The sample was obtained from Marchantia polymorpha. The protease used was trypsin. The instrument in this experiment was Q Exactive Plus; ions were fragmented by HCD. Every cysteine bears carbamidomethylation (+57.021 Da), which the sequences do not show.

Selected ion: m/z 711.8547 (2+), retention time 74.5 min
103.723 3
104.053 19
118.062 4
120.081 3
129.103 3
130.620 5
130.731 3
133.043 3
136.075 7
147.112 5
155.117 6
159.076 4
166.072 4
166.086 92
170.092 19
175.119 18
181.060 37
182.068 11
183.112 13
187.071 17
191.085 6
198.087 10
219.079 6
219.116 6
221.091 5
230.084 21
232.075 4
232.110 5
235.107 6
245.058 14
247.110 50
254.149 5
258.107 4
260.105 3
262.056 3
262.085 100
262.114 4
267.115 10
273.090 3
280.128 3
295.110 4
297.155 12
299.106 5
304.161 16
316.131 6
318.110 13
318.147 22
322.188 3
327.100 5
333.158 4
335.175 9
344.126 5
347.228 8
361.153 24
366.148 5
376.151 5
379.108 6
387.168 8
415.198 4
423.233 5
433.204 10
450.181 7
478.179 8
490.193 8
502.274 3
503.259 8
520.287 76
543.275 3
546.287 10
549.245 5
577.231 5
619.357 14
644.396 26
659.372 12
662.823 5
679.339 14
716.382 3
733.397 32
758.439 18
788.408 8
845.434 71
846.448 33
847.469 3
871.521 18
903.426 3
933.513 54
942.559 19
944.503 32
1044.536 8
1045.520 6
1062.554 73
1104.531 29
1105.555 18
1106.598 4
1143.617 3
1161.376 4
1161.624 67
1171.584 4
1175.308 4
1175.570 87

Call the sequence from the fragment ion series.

The uncharged mass of the precursor at m/z 711.8547 (2+) is 1421.695 Da.

y series, C-terminal end first, starting from the mass of water plus a proton (19.018):
y1 175.119: +156.101 = R
y2 322.188: +147.069 = F
y3 423.233: +101.045 = T
y4 520.287: +97.054 = P
y5 619.357: +99.070 = V
y6 733.397: +114.040 = N
y8 933.513: +200.116 = a gap, perhaps L/I + S, or T + V
y9 1062.554: +129.041 = E
y10 1161.624: +99.070 = V
Mass difference, last y ion to MH+: 261.08 = a gap, perhaps C(+57.02) + T, or M(+15.99) + N

Take a proton (1.007) as the start and read the b series from the N-terminus:
b2 262.085: +261.078 = a gap, perhaps C(+57.02) + T, or M(+15.99) + N
b3 361.153: +99.068 = V
b4 490.193: +129.040 = E
b5 577.231: +87.038 = S
b 903.426: +326.195 = unidentified residues

Across the two ladders, b 577.231 to the complement of y 733.397: 113.08 = L/I

From these steps alone: [261.078 Da]VESLNVPTFR. Each L may be isoleucine.

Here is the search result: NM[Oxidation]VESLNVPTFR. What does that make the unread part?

NM[Oxidation] weighs 261.078, for the gap of 261.078.
Peptide mass: 1421.697 Da (calculated).

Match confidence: 99%
What each peak is: 175.12 is y1 +R, 322.19 is y2 +F, 423.23 is y3 +T, 520.29 is y4 +P, 619.36 is y5 +V, 733.40 is y6 +N, 933.51 is y8 +SL, 1062.55 is y9 +E, 1161.62 is y10 +V, 262.09 is b2 +NM[Oxidation], 361.15 is b3 +V, 490.19 is b4 +E, 577.23 is b5 +S, 903.43 is b8 +LNV, 502.27 is y4-H2O, 503.26 is y4-NH3, 1044.54 is y9-H2O, 1045.52 is y9-NH3, 1143.62 is y10-H2O, 198.09 is b2-CH4SO, 245.06 is b2-NH3, 297.16 is b3-CH4SO, 344.13 is b3-NH3, 333.16 is a3, 376.15 is int. M[Oxidation]VE, 104.05 is M immonium, 120.08 is F immonium
Likely interfering peptide: VM[Oxidation]ACVGELLEER, 2+, precursor 711.34. Ions: 247.11 is b2, 304.16 is y2, 318.15 is b3, 433.20 is y3, 478.18 is b4, 546.29 is y4, 659.37 is y5, 788.41 is y6, 845.43 is y7, 944.50 is y8, 1104.53 is y9, 1175.57 is y10